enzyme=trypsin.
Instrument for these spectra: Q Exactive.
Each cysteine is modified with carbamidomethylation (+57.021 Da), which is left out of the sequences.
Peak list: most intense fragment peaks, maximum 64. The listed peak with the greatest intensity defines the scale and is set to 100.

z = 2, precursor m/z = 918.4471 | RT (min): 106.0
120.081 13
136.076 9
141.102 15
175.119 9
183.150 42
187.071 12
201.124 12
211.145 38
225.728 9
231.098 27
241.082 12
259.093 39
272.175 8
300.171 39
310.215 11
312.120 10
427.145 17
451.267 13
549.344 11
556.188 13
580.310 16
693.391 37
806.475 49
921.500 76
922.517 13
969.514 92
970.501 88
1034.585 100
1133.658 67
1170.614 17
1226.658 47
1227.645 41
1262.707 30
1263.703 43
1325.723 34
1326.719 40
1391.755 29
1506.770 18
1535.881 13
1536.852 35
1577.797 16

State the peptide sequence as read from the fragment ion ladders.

The precursor's neutral mass is 1834.880 Da, given m/z 918.4471 and charge 2+.

Take water plus a proton (19.018) as the start and read the y series from the C-terminus:
y1 175.119: +156.101 = R
y3 451.267: +276.148 = tentatively L/I + Y, order unknown
y4 580.310: +129.043 = E
y5 693.391: +113.081 = L/I
y6 806.475: +113.084 = L/I
y7 921.500: +115.025 = D
y8 1034.585: +113.085 = L/I
y9 1133.658: +99.073 = V
y10 1262.707: +129.049 = E
y11 1391.755: +129.048 = E
y12 1506.770: +115.015 = D
y13 1577.797: +71.027 = A
Gap between the last y ion and the whole peptide (MH+): 258.09 = tentatively E + E

Combined: {258.09}ADEEVLDLLE{276.148}R. These steps give only the mass of each gap. Each L may be isoleucine.

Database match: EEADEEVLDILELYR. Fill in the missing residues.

Gap 258.09 -> EE (258.085)
Gap 276.148 -> LY (276.147)
Its calculated mass is 1834.884 Da, and the precursor gives 1834.880.

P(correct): 99%
Ion assignments: {"y1+": 175.12, "y3+": 451.27, "y4+": 580.31, "y5+": 693.39, "y6+": 806.48, "y7+": 921.50, "y8+": 1034.59, "y9+": 1133.66, "y10+": 1262.71, "y11+": 1391.76, "y12+": 1506.77, "y13+": 1577.80, "b2+": 259.09, "b2-H2O+": 241.08, "b3-H2O+": 312.12, "b4-H2O+": 427.15, "b5-H2O+": 556.19, "a2+": 231.10, "AD internal": 187.07, "immonium Y": 136.08, "y10+ iso1": 1263.70}